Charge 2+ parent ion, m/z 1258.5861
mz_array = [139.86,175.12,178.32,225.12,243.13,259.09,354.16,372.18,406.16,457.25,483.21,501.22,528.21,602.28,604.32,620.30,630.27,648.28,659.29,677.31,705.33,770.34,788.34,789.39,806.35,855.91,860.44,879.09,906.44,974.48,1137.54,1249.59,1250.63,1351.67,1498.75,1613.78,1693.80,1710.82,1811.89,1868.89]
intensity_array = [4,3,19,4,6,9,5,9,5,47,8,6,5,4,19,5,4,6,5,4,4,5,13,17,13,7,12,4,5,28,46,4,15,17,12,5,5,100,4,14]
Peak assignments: 175.12: y1 | 457.25: y4 | 604.32: y5 | 789.39: y7 | 860.44: y8 | 974.48: y9 | 1137.54: y10 | 1250.63: y11 | 1351.67: y12 | 1498.75: y13 | 1613.78: y14 | 1710.82: y15 | 855.91: y15++ | 1811.89: y16 | 906.44: y16++ | 1868.89: y17 | 243.13: b2 | 372.18: b3 | 501.22: b4 | 648.28: b5 | 806.35: b7 | 1693.80: y15-NH3 | 225.12: b2-H2O | 354.16: b3-H2O | 483.21: b4-H2O | 630.27: b5-H2O | 788.34: b7-H2O | 620.30: a5 | 1249.59: parent-H2O++ | 259.09: int(EE) | 406.16: int(EEF)
Best hit: ELEEFGTPDFTIYNAGQFPANR [99%]
Mods: none
Molecular formula: C114H162N28O37
Theoretical neutral mass: 2515.1656 Da
Error: -3.1 ppm
Matched intensity: 90%
Order taken from the database: E1-L2, G16-Q17, P19-N21

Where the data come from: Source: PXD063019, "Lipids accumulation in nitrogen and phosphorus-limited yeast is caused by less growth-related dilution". Organisms in this study: Yarrowia lipolytica and Rhodotorula toruloides. Recorded for this sample: strain: IFO0880; material: cells; method: label-free data-dependent acquisition, Orbitrap Fusion Lumos. Proteins were cut into peptides with trypsin. Fragmentation was carried out by HCD.